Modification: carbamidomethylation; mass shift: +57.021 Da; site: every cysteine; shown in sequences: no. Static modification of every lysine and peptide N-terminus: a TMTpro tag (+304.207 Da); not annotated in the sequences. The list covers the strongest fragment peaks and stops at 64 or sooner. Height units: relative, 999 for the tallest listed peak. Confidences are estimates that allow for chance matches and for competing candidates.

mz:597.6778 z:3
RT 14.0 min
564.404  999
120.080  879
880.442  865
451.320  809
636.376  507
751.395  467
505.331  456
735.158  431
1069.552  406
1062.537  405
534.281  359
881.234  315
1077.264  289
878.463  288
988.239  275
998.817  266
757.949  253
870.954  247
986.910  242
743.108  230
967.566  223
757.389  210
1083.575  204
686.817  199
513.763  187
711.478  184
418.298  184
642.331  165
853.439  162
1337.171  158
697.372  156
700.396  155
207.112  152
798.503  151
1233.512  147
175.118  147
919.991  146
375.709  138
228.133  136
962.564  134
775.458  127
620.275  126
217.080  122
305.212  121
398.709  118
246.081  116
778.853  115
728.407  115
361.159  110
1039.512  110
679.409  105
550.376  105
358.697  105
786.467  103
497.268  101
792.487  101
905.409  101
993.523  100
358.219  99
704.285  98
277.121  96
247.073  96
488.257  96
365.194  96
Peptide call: SLMDEISFLK
Certainty: high, 99%
PTMs: only the fixed ones; Error: -1.6 ppm; Intensity explained: 42%; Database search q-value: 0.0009; From protein: Neurofilament light polypeptide (NEFL, P07196); Specificity: one end was not made by the enzyme
Identified fragments:
564.404  999 [y2]
120.080  879 [F immonium]
880.442  865 [b5]
451.320  809 [y1]
636.376  507 [b3]
751.395  467 [b4]
505.331  456 [b2]
735.158  431 [?]
1069.552  406 [?]
1062.537  405 [b7-H2O]
534.281  359 [?]
881.234  315 [?]
1077.264  289 [?]
878.463  288 [?]
988.239  275 [?]
998.817  266 [?]
757.949  253 [?]
870.954  247 [?]
986.910  242 [?]
743.108  230 [?]
967.566  223 [?]
757.389  210 [?]
1083.575  204 [?]
686.817  199 [?]
513.763  187 [?]
711.478  184 [y3]
418.298  184 [?]
642.331  165 [?]
853.439  162 [?]
1337.171  158 [?]
697.372  156 [?]
700.396  155 [y9++]
207.112  152 [?]
798.503  151 [y4]
1233.512  147 [?]
175.118  147 [?]
919.991  146 [?]
375.709  138 [?]
228.133  136 [?]
962.564  134 [?]
775.458  127 [?]
620.275  126 [?]
217.080  122 [?]
305.212  121 [cleaved tag]
398.709  118 [?]
246.081  116 [?]
778.853  115 [?]
728.407  115 [?]
361.159  110 [?]
1039.512  110 [?]
679.409  105 [?]
550.376  105 [?]
358.697  105 [?]
786.467  103 [?]
497.268  101 [?]
792.487  101 [?]
905.409  101 [?]
993.523  100 [b6]
358.219  99 [?]
704.285  98 [?]
277.121  96 [?]
247.073  96 [internal MD]
488.257  96 [?]
365.194  96 [?]

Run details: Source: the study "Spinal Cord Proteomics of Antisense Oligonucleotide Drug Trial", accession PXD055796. Organism(s): Homo sapiens. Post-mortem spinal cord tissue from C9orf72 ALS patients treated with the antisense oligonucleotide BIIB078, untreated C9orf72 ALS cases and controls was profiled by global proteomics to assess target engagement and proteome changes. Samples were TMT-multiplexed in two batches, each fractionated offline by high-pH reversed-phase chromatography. Experimental condition: run type: fraction series; material: spinal cord tissue; extract: high-pH reversed-phase peptide fraction; fraction: 06. Digestion was done with trypsin. The instrument in this experiment was Orbitrap Astral; ions were fragmented by HCD.